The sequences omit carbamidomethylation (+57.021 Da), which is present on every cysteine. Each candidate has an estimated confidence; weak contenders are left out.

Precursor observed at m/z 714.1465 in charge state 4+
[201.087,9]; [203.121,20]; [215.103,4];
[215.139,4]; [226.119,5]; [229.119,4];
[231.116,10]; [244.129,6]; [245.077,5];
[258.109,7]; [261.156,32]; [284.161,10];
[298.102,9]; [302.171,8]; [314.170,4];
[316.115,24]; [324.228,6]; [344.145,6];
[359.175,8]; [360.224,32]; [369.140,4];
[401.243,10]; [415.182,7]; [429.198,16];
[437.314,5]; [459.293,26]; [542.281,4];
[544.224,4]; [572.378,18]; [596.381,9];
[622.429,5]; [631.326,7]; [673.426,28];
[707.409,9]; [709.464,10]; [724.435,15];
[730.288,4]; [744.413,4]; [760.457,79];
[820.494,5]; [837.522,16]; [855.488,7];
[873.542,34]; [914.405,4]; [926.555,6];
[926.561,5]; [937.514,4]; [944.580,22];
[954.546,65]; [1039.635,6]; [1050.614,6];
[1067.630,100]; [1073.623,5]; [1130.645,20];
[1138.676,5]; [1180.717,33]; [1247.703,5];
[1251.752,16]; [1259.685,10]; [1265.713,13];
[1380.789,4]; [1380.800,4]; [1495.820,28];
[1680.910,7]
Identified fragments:
y_2 261.156
y_3 360.224
y_4 459.293
y_5 572.378
y_6 673.426
y_7 760.457
y_8 873.542
y_9 944.580
y_10 1073.623
y_11 1130.645
y_12 1259.685
b_2 231.116
b_3 359.175
b_6 631.326
b_9 954.546
b_10 1067.630
b_11 1180.717
b_12 1251.752
b_13 1380.789
b_14 1495.820
y_2-NH3 244.129
y_9-H2O 926.561
b_9-NH3 937.514
a_2 203.121
a_9 926.555
a_10 1039.635
AE internal 201.087
DV internal 215.103
TL internal 215.139
VE internal 229.119
ED internal 245.077
GEA internal 258.109
LST-H2O internal 284.161
AED-H2O internal 298.102
LST internal 302.171
IAE internal 314.170
AED internal 316.115
PLL internal 324.228
EDV internal 344.145
STLV internal 401.243
AEDV internal 415.182
IAED internal 429.198
PLLI internal 437.314
Leading candidate: VMQSGKPLLIIAEDVEGEALSTLVVNK (99%)
PTMs: none | Explained intensity: 84% | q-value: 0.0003 | Protein match: Chaperonin GroEL (groL1, A0ABY3Z162) | Order not fixed by the main ion series: V1-M2, S4-K6, P7-L9, N26-K27

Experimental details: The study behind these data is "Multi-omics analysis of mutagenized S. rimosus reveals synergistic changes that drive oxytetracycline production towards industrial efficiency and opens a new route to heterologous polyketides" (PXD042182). The origin of the sample is Streptomyces rimosus subsp. rimosus. Conditions of this sample: material: cells. The protease used was trypsin. Recorded on Q Exactive HF. Multiply charged fragments may be listed at their singly charged m/z, since the data were charge-deconvoluted.